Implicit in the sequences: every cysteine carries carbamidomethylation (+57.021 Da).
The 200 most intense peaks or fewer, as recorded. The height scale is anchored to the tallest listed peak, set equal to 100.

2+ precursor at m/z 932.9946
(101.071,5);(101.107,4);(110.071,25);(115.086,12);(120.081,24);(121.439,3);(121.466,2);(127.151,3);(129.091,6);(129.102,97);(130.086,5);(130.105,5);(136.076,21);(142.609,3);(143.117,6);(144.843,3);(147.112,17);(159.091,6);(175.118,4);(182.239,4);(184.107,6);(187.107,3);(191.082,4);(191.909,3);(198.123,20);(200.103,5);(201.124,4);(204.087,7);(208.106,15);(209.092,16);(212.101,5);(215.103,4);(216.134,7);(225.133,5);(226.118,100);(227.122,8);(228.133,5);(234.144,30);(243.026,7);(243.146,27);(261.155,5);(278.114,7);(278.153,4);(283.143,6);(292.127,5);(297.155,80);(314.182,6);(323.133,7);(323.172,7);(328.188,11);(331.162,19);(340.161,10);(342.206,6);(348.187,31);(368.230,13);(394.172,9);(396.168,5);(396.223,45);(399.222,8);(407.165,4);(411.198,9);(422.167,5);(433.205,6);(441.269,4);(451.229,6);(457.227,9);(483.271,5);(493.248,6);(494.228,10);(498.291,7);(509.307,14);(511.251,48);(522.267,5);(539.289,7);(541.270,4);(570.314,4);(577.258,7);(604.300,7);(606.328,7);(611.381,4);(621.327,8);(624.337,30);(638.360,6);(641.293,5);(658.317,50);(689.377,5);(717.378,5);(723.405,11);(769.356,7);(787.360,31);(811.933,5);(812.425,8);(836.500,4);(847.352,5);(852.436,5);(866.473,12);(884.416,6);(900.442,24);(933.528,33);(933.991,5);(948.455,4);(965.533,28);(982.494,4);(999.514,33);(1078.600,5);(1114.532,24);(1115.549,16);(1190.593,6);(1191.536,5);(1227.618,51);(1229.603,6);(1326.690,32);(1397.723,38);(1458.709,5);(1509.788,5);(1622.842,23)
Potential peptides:
1. KNPQAVLDVLEFYNSK (99%)
Modified residues: none; Elemental formula: C85H133N21O26; Share of listed intensity explained: 73%; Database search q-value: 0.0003; Order not shown by the fragments: K1-N2, P3-Q4
Fragment assignments: 226.118 is b2-17; 129.102 is y1-18; 297.155 is PQA internal; 1227.618 is y10; 658.317 is y5; 511.251 is y4; 396.223 is PQAV internal; 1397.723 is y12; 999.514 is y8; 1326.690 is y11; 787.360 is y6; 348.187 is y3; 234.144 is y2; 624.337 is PQAVLD internal; 965.533 is b9; 243.146 is b2; 900.442 is y7; 1114.532 is y9; 120.081 is imm. F; 1622.842 is y14; 136.076 is imm. Y; 331.162 is y3-17; 147.112 is y1; 509.307 is PQAVL internal; 866.473 is b8; 328.188 is VLD internal; 340.161 is NPQ internal; 494.228 is y4-17; 411.198 is NPQA internal; 457.227 is DVLE internal; 227.122 is b2-17 M+1; 621.327 is b6-17; 399.222 is AVLD internal; 278.114 is YN internal; 216.134 is y2-18; 769.356 is y6-18; 323.172 is b3-17; 539.289 is b5; 638.360 is b6; 451.229 is b4-17; 493.248 is y4-18; 184.107 is NP-28 internal; 641.293 is y5-17; 130.086 is y1-17; 811.933 is y14^2; 522.267 is b5-17; 130.105 is y1-18 M+1; 483.271 is b9^2; 225.133 is b2-18; 200.103 is QA internal; 212.101 is NP internal; 101.071 is imm. Q; 215.103 is DV internal; 982.494 is y8-17; 101.107 is a1; 441.269 is LDVL internal; 187.107 is DV-28 internal

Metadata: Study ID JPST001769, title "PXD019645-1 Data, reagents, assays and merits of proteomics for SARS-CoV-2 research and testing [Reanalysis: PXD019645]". The digesting enzyme was trypsin. Instrument for these spectra: Orbitrap Fusion Lumos.